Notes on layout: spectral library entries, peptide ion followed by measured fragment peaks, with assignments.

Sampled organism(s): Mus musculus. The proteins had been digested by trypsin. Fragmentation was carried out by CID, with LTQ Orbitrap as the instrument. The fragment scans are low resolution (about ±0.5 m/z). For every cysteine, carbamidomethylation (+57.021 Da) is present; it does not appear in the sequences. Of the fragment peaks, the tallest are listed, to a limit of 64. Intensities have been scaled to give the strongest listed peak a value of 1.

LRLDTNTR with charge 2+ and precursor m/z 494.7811
175.17/0.135 "y(1)"
211.24/0.095
253.25/0.542 "b(2)-NH3"
259.09/0.083
270.25/0.246 "b(2)"
311.07/0.114
373.09/0.102
382.12/0.170
383.21/0.087
385.26/0.062
390.36/0.077 "y(3)"
401.22/0.061
402.38/0.075
407.91/0.058
410.15/0.281
413.26/0.056
426.44/0.106
429.65/0.383
438.26/0.110 "y(7)++"
439.47/0.093
447.21/0.399
455.45/0.120
456.32/0.100
457.42/0.064
459.01/0.209
460.91/0.102
463.71/0.150
464.45/0.092
465.27/0.055
471.96/0.055
472.98/0.690
474.27/0.167 "y(4)-NH3"
476.12/0.162
477.05/0.339
478.17/0.127
481.91/0.131
484.81/0.478
485.55/1.000 "precursor-H2O++"
486.30/0.455
510.18/0.082
511.30/0.188
529.43/0.056
560.39/0.653
586.36/0.119
587.66/0.060
590.50/0.056
599.43/0.080 "b(5)"
606.37/0.286 "y(5)"
615.99/0.111
616.91/0.112
701.27/0.080
713.48/0.183 "b(6)"
714.66/0.061 "b(6) isotope"
719.43/0.734 "y(6)"
729.33/0.063
730.52/0.114
752.58/0.085
770.55/0.073
796.40/0.162 "b(7)-H2O"
814.58/0.190 "b(7)"
815.57/0.059 "b(7) isotope"
830.39/0.221
832.61/0.071
858.46/0.091 "y(7)-NH3"
Match confidence: 98%

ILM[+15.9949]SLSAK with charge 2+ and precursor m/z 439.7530
199.20/0.111 "a(2)"
219.12/0.011
226.56/0.014
227.20/0.117 "b(2)"
305.24/0.071 "y(3)"
326.78/0.028 "y(6)++"
345.18/0.017
345.86/0.014
373.45/0.018
374.31/0.020 "b(3)"
375.25/0.011
382.28/0.012
383.20/0.088 "y(7)++"
389.50/0.023
390.27/0.011
399.03/0.012
401.97/0.024
407.72/0.034
412.15/0.048
418.36/0.088 "y(4)"
419.22/0.033 "y(4) isotope"
421.54/0.027
422.18/0.021
425.51/0.017
426.42/0.014
427.59/0.126
428.42/0.029
429.65/0.019
430.70/0.094 "precursor-H2O++"
462.27/0.015
494.51/0.012
505.31/0.167 "y(5)"
506.25/0.012 "y(5) isotope"
541.61/0.012
545.34/0.026
550.97/0.126
551.94/0.011
556.14/0.015
574.17/0.012
588.32/0.053
597.44/0.010
601.38/0.015
602.50/0.023
606.25/0.034
607.14/0.021
609.44/0.016
634.44/0.032 "y(6)-H2O"
642.68/0.010
650.31/0.015
651.11/0.016
652.37/1.000 "y(6)"
653.29/0.049 "y(6) isotope"
658.37/0.041
659.46/0.015
765.33/0.113 "y(7)"
Match confidence: 99%

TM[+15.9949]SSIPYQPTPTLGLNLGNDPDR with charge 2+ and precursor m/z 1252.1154
387.27/0.056 "y(3)"
389.07/0.018
446.23/0.014
500.00/0.043
518.12/0.050 "b(5)-H2O"
536.16/0.016
587.31/0.021
599.14/0.018
673.37/0.040 "y(6)"
706.38/0.014
778.52/0.025 "b(7)-H2O"
786.41/0.018 "y(7)"
842.44/0.016
845.54/0.026 "y(16)-H2O++"
871.38/0.018
888.15/0.060
900.43/0.089 "y(8)"
906.45/0.082 "b(8)-H2O"
924.38/0.054 "b(8)"
940.22/0.019
975.43/0.020
976.09/0.019
984.55/0.620 "y(18)++"
1013.31/0.017
1040.84/0.046
1070.38/0.158 "y(10)"
1084.47/0.023 "y(20)++"
1087.55/0.019
1104.42/0.042 "b(10)-H2O"
1121.96/0.015
1122.63/0.033 "b(10)"
1128.05/0.058 "y(21)++"
1182.37/0.018
1183.71/0.022 "y(11)"
1207.46/0.023
1211.14/0.016
1216.37/0.018
1220.04/0.077
1225.61/0.026
1233.85/0.028
1234.66/0.047
1304.83/0.025
1381.68/0.287 "y(13)"
1405.70/0.024 "a(13)"
1415.48/0.021
1433.47/0.025 "b(13)"
1561.84/0.071 "y(15)-H2O"
1562.80/0.020
1579.82/0.807 "y(15)"
1580.97/0.016 "y(15) isotope"
1581.83/0.089
1603.82/0.075 "b(15)"
1610.27/0.015
1689.99/0.032
1690.90/0.173 "y(16)-NH3"
1708.08/0.014
1793.86/0.050
1829.92/0.019
1830.92/0.030 "b(17)"
1869.14/0.021
1871.06/0.018
1950.08/0.014
1951.08/0.041 "y(18)-NH3"
1968.08/1.000 "y(18)"
Match confidence: 99%

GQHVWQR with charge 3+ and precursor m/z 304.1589
106.22/0.011
157.12/0.012
169.12/0.013
175.12/0.029 "y(1)"
186.03/0.012
187.16/0.012
197.63/0.020
233.07/0.029
236.66/0.019
245.24/0.037 "y(3)++"
258.16/0.013
261.06/0.037
267.20/0.020
268.29/0.034
269.14/0.012
273.56/0.013
279.23/0.017
282.10/0.013
285.24/0.078
286.26/0.604
287.32/0.080
288.20/0.026
290.68/0.037
292.69/1.000
293.48/0.013
294.75/0.075 "y(4)++"
296.20/0.030
297.62/0.015
298.63/0.020
323.27/0.014
345.13/0.097
346.34/0.023
363.20/0.101 "y(5)++"
405.05/0.017
418.78/0.102
422.10/0.016
427.38/0.011
438.41/0.018
447.39/0.024
489.24/0.037 "y(3)"
Match confidence: 99%